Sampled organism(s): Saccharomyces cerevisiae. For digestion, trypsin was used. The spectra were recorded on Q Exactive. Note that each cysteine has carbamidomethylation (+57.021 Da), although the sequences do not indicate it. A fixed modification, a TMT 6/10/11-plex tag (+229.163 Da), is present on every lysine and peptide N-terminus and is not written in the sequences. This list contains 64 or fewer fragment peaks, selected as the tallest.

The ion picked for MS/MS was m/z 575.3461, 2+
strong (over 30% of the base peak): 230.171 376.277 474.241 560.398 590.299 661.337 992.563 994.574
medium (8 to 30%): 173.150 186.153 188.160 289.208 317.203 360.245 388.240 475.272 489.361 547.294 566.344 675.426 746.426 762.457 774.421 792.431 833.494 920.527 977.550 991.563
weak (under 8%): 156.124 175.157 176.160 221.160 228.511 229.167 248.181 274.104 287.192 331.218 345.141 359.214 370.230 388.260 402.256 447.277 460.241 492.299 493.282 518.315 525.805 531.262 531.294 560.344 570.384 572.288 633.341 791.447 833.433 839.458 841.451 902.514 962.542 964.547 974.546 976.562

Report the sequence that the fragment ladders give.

The neutral mass of the precursor (m/z 575.3461, 2+) is 1148.678 Da.

Series: y; read from: C-terminus; start: water plus a proton (19.018):
y1 376.277: +357.259 = K(+229.16)
y2 489.361: +113.084 = L/I
y3 560.398: +71.037 = A
y4 675.426: +115.028 = D
y5 762.457: +87.031 = S
y6 833.494: +71.037 = A
From the final y ion to the whole peptide (MH+): 316.19 = S with the terminal +229.16

Here is the b series, read from the N-terminus and starting from a proton (1.007):
b1 317.203: +316.196 = S with the terminal +229.16
b2 388.240: +71.037 = A
b3 475.272: +87.032 = S
b4 590.299: +115.027 = D
b5 661.337: +71.038 = A
b6 774.421: +113.084 = L/I
From the final b ion to the full peptide (MH+, water subtracted): 357.25 = K(+229.16)

Matched peptide: SASDALK. Calculated mass: 1148.681 Da. Note that the steps do not separate L from I.

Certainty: 99%
Labelled peaks: {"230.17": "tag ion", "590.30": "b4", "560.40": "y3", "376.28": "y1", "661.34": "b5", "774.42": "b6", "317.20": "b1", "489.36": "y2", "762.46": "y5", "388.24": "b2", "833.49": "y6", "360.25": "a2", "289.21": "a1", "475.27": "b3", "675.43": "y4", "566.34": "p-H2O++", "746.43": "a6", "572.29": "b4-H2O", "447.28": "a3", "633.34": "a5", "274.10": "int ASD", "345.14": "int ASDA", "370.23": "b2-H2O"}